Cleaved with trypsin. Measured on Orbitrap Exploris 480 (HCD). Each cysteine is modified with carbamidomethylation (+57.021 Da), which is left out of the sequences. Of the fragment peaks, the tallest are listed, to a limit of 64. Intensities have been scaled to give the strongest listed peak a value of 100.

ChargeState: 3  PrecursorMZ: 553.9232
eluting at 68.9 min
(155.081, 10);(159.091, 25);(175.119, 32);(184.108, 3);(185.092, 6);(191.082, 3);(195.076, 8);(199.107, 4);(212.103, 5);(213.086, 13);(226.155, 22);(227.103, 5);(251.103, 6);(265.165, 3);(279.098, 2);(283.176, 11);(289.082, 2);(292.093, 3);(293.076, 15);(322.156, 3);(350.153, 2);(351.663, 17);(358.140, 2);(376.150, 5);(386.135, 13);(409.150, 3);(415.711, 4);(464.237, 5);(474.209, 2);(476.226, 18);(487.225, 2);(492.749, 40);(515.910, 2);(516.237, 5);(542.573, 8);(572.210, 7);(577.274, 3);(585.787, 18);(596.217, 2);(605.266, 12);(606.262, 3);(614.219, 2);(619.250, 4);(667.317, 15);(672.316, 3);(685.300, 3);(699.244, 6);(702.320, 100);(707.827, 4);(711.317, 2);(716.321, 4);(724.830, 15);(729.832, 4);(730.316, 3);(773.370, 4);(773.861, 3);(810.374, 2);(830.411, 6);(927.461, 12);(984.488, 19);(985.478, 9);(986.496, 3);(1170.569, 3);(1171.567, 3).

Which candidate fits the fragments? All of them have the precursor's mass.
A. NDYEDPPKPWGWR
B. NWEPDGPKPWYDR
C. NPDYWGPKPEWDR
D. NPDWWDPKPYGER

It's C: NPDYWGPKPEWDR.

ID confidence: 0.99
Annotated peaks: 702.32 -> y5; 492.75 -> y8²⁺; 175.12 -> y1; 159.09 -> W immonium; 226.16 -> internal PK; 984.49 -> y8; 476.23 -> y3; 585.79 -> y9²⁺; 351.66 -> y5²⁺; 667.32 -> y10²⁺; 724.83 -> y11²⁺; 213.09 -> internal PD; 605.27 -> y4; 927.46 -> y7; 283.18 -> internal GPK; 155.08 -> internal GP; 195.08 -> b2-NH3; 185.09 -> internal PD-CO; 830.41 -> y6; 251.10 -> internal DY-CO; 464.24 -> y7²⁺; 227.10 -> internal PE; 376.15 -> internal PDY; 212.10 -> b2; 199.11 -> internal PE-CO; 415.71 -> y6²⁺; 619.25 -> internal PDYWG; 716.32 -> y11-NH3²⁺; 773.37 -> y12²⁺; 322.16 -> internal YW-CO; 1170.57 -> y9; 1171.57 -> y9 isotope; 685.30 -> y5-NH3; 184.11 -> a2; 577.27 -> y9-NH3²⁺; 279.10 -> internal DY; 515.91 -> y12³⁺; 350.15 -> internal YW